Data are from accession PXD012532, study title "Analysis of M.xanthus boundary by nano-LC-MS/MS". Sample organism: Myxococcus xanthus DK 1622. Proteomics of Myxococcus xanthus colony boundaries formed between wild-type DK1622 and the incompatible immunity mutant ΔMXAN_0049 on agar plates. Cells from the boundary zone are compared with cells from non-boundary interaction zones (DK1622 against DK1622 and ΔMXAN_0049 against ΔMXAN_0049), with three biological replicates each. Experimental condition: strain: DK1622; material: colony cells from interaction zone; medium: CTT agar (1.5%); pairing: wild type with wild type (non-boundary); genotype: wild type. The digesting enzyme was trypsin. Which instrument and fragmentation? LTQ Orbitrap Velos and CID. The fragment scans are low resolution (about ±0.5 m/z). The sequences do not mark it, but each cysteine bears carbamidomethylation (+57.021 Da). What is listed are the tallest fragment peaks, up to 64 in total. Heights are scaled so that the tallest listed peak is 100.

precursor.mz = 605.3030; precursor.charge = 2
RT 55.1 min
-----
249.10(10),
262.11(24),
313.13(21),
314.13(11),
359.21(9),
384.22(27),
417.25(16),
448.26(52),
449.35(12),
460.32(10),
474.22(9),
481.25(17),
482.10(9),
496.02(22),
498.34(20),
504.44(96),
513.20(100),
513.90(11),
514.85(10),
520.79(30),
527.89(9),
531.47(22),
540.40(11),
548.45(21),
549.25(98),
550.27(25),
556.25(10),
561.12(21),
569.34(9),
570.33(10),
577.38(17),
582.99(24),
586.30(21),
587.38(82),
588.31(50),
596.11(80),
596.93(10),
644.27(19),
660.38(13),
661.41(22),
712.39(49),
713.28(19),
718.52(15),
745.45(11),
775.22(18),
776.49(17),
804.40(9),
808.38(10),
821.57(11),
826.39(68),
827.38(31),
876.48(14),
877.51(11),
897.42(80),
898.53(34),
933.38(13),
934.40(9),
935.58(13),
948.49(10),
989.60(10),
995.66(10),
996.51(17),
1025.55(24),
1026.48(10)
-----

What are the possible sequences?
LAQANYTWSR
P(correct): 99%

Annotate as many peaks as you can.
262.11 -> y2+, 313.13 -> b3+, 384.22 -> b4+, 448.26 -> y3+, 481.25 -> b5-NH3+, 498.34 -> b5+, 513.20 -> y8++, 549.25 -> y4+, 550.27 -> y4+ 13C, 596.11 -> p-H2O++, 644.27 -> b6-NH3+, 661.41 -> b6+, 712.39 -> y5+, 713.28 -> y5+ 13C, 808.38 -> y6-H2O+, 826.39 -> y6+, 827.38 -> y6+ 13C, 897.42 -> y7+, 898.53 -> y7+ 13C, 948.49 -> b8+, 1025.55 -> y8+, 1026.48 -> y8+ 13C